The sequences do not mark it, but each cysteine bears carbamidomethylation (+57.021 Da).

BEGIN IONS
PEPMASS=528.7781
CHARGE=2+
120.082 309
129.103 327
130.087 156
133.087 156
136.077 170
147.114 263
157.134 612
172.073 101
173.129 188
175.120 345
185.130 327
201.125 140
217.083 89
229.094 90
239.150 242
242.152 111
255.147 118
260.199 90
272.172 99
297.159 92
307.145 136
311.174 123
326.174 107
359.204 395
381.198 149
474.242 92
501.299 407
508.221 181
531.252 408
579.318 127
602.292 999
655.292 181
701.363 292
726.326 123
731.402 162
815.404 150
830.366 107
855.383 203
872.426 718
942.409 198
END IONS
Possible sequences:
#1 ALGNVAGDSPR (0.99)
Calculated monoisotopic mass: 1055.5360 Da; Precursor mass error: +5.4 ppm; Matched intensity: 53%; Measured neutral mass: 1055.542 Da; Residues the ladder does not order: A1-L2, G7-D8
Annotation:
| m/z | ion |
|---|---|
| 602.292 | y6+ |
| 872.426 | y9+ |
| 157.134 | a2+ |
| 531.252 | y5+ |
| 359.204 | y3+ |
| 175.120 | y1+ |
| 185.130 | b2+ |
| 701.363 | y7+ |
| 855.383 | y9-NH3+ |
| 815.404 | y8+ |
| 255.147 | y2-NH3+ |
| 242.152 | b3+ |
| 172.073 | internal GN |
| 272.172 | y2+ |

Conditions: The material is from Arabidopsis thaliana. Sample details: strain: Col-0; genotype: wild type; material: seedlings (cotyledons); treatment: lincomycin; time: 6 days after sowing; extract: soluble protein fraction. The sample was digested using trypsin. Run on Q Exactive.